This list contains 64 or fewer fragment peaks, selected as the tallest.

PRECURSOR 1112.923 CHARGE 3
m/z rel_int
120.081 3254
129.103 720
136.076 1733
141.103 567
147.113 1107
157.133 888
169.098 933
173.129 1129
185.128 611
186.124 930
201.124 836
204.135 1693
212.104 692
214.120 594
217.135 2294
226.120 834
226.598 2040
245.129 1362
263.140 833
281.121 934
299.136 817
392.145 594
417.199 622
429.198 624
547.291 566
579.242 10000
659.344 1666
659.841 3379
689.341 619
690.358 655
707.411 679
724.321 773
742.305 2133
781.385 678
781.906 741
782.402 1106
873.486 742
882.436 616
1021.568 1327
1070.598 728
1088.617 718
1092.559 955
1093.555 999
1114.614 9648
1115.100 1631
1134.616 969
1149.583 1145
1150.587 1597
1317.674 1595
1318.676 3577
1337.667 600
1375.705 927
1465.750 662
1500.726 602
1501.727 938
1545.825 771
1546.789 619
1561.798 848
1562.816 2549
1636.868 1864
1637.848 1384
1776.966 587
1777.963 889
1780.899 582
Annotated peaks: 147.113 [y1+ +K]; 781.385 [y6+]; 882.436 [y7+ +T]; 1092.559 [y9+ +PL]; 1149.583 [y10+ +G]; 1317.674 [y12+ +PA]; 659.344 [y12++]; 185.128 [b2+ +AL]; 689.341 [b6+]; 1561.798 [b14+]; 129.103 [y1-H2O+]; 157.133 [a2+]; 120.081 [imm(F)]; 136.076 [imm(Y)]; 1093.555 [y9+ isotope]; 1150.587 [y10+ isotope]
Putative peptide: ALFDELPTPHLVVEITPFPAGPLTENDYLK
Confidence: 90%
Modified residues: none
Elemental formula: C157H238N34O46
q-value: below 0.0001
Measured neutral mass: 3335.747 Da

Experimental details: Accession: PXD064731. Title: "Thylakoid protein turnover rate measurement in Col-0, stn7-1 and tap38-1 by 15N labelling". Sample origin: Arabidopsis thaliana. Conditions of this sample: strain: Col-0; genotype: wild type; treatment: 15N metabolic labelling. The peptides come from proteins digested with trypsin. Instrument = Orbitrap Exploris 240; fragmentation = HCD.